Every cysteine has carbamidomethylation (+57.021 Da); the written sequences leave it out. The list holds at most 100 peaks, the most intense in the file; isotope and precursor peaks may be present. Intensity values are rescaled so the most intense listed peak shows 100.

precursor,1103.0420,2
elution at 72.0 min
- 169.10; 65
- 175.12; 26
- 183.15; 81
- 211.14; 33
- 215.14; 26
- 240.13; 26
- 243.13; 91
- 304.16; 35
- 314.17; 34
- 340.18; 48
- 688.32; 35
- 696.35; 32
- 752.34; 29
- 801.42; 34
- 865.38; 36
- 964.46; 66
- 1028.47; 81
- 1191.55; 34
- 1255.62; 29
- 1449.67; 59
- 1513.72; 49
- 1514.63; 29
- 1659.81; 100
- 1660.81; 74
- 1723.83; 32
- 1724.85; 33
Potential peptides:
#1 IEAPAPIEENIYIM[Oxidation]TAEER (fairly confident, 90%)
Calculated monoisotopic mass: 2204.0671 Da | Error: +1.1 ppm | Share of listed intensity explained: 60% | Protein's organism: Streptococcus pneumoniae
Ion assignments:
* 175.12 = y1
* 304.16 = y2
* 1028.47 = y8
* 1255.62 = y10
* 1723.83 = y14
* 243.13 = b2
* 314.17 = b3
* 688.32 = y6-64
* 1449.67 = y12-64
* 1659.81 = y14-64
* 215.14 = a2
* 240.13 = internal APA
* 340.18 = internal PIE
* 696.35 = internal PIEENI
* 1660.81 = y14-64 iso1

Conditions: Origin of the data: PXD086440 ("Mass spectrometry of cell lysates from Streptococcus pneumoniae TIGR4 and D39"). The study's record names Streptococcus pneumoniae TIGR4 and Streptococcus pneumoniae D39. Conditions of this sample: strain: D39; genotype: wild type; material: cell lysate; extract: size-exclusion fractions 4-5, >10 kDa, SDS-PAGE band. Digest: trypsin. The data come from Q Exactive HF.